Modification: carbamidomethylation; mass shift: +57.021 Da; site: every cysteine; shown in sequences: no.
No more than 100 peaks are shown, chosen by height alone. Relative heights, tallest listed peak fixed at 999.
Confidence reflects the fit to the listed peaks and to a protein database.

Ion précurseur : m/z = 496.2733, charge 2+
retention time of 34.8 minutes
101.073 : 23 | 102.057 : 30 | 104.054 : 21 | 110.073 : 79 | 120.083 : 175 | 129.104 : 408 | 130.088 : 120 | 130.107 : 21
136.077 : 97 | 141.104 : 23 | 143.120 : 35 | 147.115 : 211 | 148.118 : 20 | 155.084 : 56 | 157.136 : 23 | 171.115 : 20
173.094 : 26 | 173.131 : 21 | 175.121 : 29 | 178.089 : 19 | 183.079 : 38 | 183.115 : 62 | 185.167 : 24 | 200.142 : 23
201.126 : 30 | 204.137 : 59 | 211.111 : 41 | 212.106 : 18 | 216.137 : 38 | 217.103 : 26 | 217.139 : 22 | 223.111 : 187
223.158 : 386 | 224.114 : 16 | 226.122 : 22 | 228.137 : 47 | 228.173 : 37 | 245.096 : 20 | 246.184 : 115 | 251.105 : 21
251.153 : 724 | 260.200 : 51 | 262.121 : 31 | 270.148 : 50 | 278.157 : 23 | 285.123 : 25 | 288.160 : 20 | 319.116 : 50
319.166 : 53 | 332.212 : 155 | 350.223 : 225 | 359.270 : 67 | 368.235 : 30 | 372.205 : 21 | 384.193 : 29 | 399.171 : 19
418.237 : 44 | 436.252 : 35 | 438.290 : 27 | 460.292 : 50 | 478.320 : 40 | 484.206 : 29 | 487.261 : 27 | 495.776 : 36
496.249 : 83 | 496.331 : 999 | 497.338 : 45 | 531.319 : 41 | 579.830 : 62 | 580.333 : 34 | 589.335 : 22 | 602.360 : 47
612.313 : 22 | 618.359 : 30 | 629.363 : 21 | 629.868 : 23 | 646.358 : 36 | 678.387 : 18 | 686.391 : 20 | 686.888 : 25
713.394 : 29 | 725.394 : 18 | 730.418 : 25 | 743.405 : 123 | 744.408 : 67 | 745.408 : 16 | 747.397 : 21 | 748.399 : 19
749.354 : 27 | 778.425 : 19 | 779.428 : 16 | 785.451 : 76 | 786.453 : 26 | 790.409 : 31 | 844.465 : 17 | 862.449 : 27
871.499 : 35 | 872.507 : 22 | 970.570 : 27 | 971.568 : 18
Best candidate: FNQALVDGK (near certain, 99%)
PTMs: none; Theoretical neutral mass: 990.5134 Da; Precursor error: +18.7 ppm; Cleavages seen: 8 of 8; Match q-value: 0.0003; Precursor neutral mass: 990.532 Da; Residues whose order the peaks leave open: none
Assigned peaks: imm. Q = 101.073 | imm. F = 120.083 | y1-18 = 129.104 | y1-17 = 130.088 | y1-18 isotope = 130.107 | y1 = 147.115 | y1 isotope = 148.118 | y2 = 204.137 | b2-17 = 245.096 | b2 = 262.121 | y3 = 319.166 | y4 = 418.237 | prec-18^2 = 487.261 | y5 = 531.319 | y6 = 602.360 | y7-17 = 713.394 | y7 = 730.418 | y8 = 844.465

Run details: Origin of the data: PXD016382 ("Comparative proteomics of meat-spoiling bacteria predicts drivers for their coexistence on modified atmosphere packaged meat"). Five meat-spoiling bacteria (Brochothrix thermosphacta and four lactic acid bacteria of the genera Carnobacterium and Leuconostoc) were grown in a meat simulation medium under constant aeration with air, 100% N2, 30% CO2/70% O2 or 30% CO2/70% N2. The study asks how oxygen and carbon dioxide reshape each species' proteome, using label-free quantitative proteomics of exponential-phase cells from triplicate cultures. Sample conditions: material: bacterial cells; medium: meat simulation medium; time: exponential growth phase. The protein sample was treated with trypsin for digestion. These are HCD spectra acquired on Q Exactive HF-X.